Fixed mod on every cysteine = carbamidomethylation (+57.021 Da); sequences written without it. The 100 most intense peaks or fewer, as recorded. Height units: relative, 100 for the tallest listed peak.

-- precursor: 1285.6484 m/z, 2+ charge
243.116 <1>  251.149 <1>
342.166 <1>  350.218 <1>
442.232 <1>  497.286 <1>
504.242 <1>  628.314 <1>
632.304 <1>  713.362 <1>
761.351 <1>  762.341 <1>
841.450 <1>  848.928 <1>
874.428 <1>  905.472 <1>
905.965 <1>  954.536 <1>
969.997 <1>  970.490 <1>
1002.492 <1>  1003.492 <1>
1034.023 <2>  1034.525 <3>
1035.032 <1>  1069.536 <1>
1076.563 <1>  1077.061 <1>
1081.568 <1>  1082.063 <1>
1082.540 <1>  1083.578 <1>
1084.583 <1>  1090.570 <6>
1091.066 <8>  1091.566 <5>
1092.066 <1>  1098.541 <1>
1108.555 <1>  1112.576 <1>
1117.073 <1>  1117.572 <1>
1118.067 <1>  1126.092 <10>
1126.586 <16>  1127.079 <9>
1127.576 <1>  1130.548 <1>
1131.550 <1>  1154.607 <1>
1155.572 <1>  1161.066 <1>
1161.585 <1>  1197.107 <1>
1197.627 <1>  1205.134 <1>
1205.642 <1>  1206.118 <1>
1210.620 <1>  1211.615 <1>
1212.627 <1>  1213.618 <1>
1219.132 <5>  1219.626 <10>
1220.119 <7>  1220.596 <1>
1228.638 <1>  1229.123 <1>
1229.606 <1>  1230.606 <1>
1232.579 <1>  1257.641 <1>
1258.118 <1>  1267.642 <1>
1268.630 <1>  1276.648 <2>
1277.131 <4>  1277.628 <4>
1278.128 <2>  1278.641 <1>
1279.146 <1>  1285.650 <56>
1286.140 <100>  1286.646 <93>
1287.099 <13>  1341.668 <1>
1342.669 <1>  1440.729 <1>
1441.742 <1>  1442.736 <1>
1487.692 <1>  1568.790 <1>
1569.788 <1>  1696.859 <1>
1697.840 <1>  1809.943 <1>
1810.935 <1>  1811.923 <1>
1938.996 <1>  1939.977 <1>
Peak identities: 251.149 = b2 | 350.218 = b3 | 442.232 = EQLA internal | 497.286 = b4 | 504.242 = y4 | 632.304 = y5 | 713.362 = b6 | 761.351 = y6 | 841.450 = b7 | 848.928 = b14++ | 874.428 = y7 | 905.472 = b15++ | 954.536 = b8 | 969.997 = b16++ | 970.490 = b16++ isotope | 1002.492 = y8 | 1003.492 = y8 isotope | 1034.023 = b17++ | 1034.525 = b17++ isotope | 1035.032 = b17++ 2nd isotope | 1081.568 = b18-H2O++ | 1082.063 = b18-H2O++ isotope | 1083.578 = b9 | 1084.583 = b9 isotope | 1090.570 = b18++ | 1091.066 = b18++ isotope | 1091.566 = b18++ 2nd isotope | 1092.066 = b18++ 3rd isotope | 1117.073 = b19-H2O++ | 1117.572 = b19-NH3++ | 1118.067 = b19-NH3++ isotope | 1126.092 = b19++ | 1126.586 = b19++ isotope | 1127.079 = b19++ 2nd isotope | 1127.576 = b19++ 3rd isotope | 1130.548 = y9 | 1131.550 = y9 isotope | 1210.620 = b20-NH3++ | 1212.627 = b10 | 1219.132 = b20++ | 1219.626 = b20++ isotope | 1220.119 = b20++ 2nd isotope | 1220.596 = y20-NH3++ | 1229.123 = y20++ | 1229.606 = y10 | 1230.606 = y10 isotope | 1276.648 = precursor-H2O++ | 1277.131 = precursor-NH3++ | 1277.628 = precursor-NH3++ isotope | 1278.128 = precursor-NH3++ 2nd isotope | 1278.641 = precursor-NH3++ 3rd isotope | 1341.668 = b11 | 1342.669 = b11 isotope | 1440.729 = b12 | 1441.742 = b12 isotope | 1442.736 = b12 2nd isotope | 1487.692 = y12 | 1568.790 = b13 | 1569.788 = b13 isotope | 1696.859 = b14 | 1809.943 = b15 | 1810.935 = b15 isotope | 1811.923 = b15 2nd isotope | 1938.996 = b16
Putative peptide: LHVFSEKLEEEVQQLEQLAWD (0.99)
Modified residues: none
Elemental formula: C116H176N28O38
Precursor error: +4.8 ppm
Share of listed intensity explained: 31%
Observed mass: 2569.282 Da

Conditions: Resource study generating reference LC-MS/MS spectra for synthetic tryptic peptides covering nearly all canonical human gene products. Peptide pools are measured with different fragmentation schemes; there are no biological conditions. Experimental condition: run type: standard. The fragmentation method was HCD. Sample: chemically synthesised peptides.